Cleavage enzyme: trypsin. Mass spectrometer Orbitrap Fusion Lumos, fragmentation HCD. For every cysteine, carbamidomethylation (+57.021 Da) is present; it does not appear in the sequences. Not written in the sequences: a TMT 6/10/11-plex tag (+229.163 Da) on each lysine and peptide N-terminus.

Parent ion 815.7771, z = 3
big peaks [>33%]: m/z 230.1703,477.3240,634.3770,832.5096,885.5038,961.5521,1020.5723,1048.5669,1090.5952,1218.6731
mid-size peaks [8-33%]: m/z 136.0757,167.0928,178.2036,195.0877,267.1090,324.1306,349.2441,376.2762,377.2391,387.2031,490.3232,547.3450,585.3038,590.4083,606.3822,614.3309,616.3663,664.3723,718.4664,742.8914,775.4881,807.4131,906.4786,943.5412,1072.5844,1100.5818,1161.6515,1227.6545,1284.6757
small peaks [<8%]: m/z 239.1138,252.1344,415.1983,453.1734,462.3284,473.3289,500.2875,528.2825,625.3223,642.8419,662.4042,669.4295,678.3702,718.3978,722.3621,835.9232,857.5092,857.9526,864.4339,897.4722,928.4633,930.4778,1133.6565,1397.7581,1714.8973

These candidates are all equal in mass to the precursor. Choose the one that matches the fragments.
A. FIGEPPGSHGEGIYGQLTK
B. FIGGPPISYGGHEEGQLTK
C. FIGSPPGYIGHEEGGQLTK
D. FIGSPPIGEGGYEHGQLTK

C, i.e. FIGSPPGYIGHEEGGQLTK. Matching b and y ions: 11 for A, 17 for B, 30 for C and 15 for D.

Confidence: 0.99
What each peak is:
136.0757: imm Y
167.0928: internal GH-CO
195.0877: internal GH
230.1703: intact tag
239.1138: internal HE-CO
252.1344: internal PPG
267.1090: internal HE
324.1306: internal GHE
349.2441: a1
376.2762: y1
377.2391: b1
415.1983: internal PPGY
453.1734: internal GHEE
462.3284: a2
477.3240: y2
490.3232: b2
528.2825: internal PPGYI
547.3450: b3
585.3038: internal PPGYIG
590.4083: y3
606.3822: a4
614.3309: y9++
616.3663: b4-H2O
634.3770: b4
642.8419: y10++
678.3702: b11++
718.4664: y4
742.8914: b12++
775.4881: y5
807.4131: b13++
832.5096: y6
835.9232: b14++
857.5092: a7
857.9526: y14++
864.4339: b15++
885.5038: b7
897.4722: y15-H2O++
906.4786: y15++
928.4633: b16++
943.5412: y7-H2O
961.5521: y7
1020.5723: a8
1048.5669: b8
1072.5844: y8-H2O
1090.5952: y8
1133.6565: a9
1161.6515: b9
1218.6731: b10
1227.6545: y9
1284.6757: y10
1397.7581: y11
1714.8973: y14